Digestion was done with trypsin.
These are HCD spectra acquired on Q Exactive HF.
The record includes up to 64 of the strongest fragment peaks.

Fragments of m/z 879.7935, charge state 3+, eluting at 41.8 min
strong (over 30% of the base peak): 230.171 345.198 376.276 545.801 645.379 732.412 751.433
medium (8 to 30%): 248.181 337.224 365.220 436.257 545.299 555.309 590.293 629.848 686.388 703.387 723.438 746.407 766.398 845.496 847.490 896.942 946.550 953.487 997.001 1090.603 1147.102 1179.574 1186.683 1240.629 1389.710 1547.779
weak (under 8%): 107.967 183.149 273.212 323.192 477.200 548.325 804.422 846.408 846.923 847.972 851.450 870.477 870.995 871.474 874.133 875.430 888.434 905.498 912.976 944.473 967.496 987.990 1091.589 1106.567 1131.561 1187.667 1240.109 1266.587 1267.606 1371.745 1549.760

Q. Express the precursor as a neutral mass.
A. Take the m/z, subtract 1.00728, multiply what remains by 3, and you get 2636.359 Da.

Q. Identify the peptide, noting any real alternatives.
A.
- (tmt)-N(deam)SWK(tmt)DPALC(cam)C(cam)TLSPGDK(tmt), 99%

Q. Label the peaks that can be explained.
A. 376.28 y1; 548.33 y3; 645.38 y4; 323.19 y4²⁺; 732.41 y5; 845.50 y6; 946.55 y7; 1106.57 y8; 1266.59 y9; 1547.78 y12; 1147.10 y16²⁺; 345.20 b1; 1090.60 b5; 545.80 b5²⁺; 1187.67 b6; 629.85 b7²⁺; 686.39 b8²⁺; 766.40 b9²⁺; 846.41 b10²⁺; 896.94 b11²⁺; 953.49 b12²⁺; 997.00 b13²⁺; 1131.56 b16²⁺; 888.43 b11-NH3²⁺; 944.47 b12-H2O²⁺; 987.99 b13-H2O²⁺; 746.41 internal-SWK(tmt)D; 230.17 tag ion